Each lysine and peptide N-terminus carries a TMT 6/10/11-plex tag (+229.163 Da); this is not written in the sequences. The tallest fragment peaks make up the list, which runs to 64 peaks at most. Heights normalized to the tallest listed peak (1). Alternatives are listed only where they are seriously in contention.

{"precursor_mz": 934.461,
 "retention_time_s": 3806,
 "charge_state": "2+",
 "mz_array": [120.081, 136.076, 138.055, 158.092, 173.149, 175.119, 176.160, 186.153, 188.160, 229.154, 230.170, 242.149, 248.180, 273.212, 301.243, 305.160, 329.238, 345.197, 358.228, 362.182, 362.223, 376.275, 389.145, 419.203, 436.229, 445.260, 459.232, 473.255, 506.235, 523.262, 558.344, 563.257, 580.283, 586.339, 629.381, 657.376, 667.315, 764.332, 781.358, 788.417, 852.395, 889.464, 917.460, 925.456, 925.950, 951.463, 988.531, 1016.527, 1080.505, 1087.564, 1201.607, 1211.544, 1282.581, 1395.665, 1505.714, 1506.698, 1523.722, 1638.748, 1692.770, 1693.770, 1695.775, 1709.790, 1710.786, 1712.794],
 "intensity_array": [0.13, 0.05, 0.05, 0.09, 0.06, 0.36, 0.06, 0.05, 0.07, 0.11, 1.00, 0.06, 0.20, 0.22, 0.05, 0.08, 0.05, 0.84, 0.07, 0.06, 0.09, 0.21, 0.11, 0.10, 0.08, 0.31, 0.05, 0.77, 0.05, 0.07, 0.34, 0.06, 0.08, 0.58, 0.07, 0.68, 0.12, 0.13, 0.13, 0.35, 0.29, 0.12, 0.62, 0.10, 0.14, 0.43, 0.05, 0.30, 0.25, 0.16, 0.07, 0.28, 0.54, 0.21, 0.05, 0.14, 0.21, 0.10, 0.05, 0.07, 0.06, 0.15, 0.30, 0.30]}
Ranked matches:
  DQLAMEVANSGSGGFR (prob. 0.99)
Calculated monoisotopic mass: 1866.9097 Da
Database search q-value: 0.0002
Labelled peaks:
175.119 → y1 +R
436.229 → y4 +GGF
523.262 → y5 +S
580.283 → y6 +G
667.315 → y7 +S
781.358 → y8 +N
852.395 → y9 +A
951.463 → y10 +V
1080.505 → y11 +E
1211.544 → y12 +M
1282.581 → y13 +A
1395.665 → y14 +L
1523.722 → y15 +Q
345.197 → b1 +D
473.255 → b2 +Q
586.339 → b3 +L
657.376 → b4 +A
788.417 → b5 +M
917.460 → b6 +E
1016.527 → b7 +V
1087.564 → b8 +A
1201.607 → b9 +N
158.092 → y1-17
305.160 → y2-17
362.182 → y3-17
419.203 → y4-17
506.235 → y5-17
563.257 → y6-17
764.332 → y8-17
1505.714 → y15-18
1506.698 → y15-17
445.260 → a2
558.344 → a3
629.381 → a4
889.464 → a6
988.531 → a7
925.456 → precursor-18^2
925.950 → precursor-17^2
242.149 → int. QL
120.081 → Imm-F
230.170 → whole tag

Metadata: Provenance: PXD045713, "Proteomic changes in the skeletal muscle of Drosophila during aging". The sample was taken from Drosophila melanogaster. Proteins were cut into peptides with trypsin. Acquisition: HCD on Orbitrap Fusion.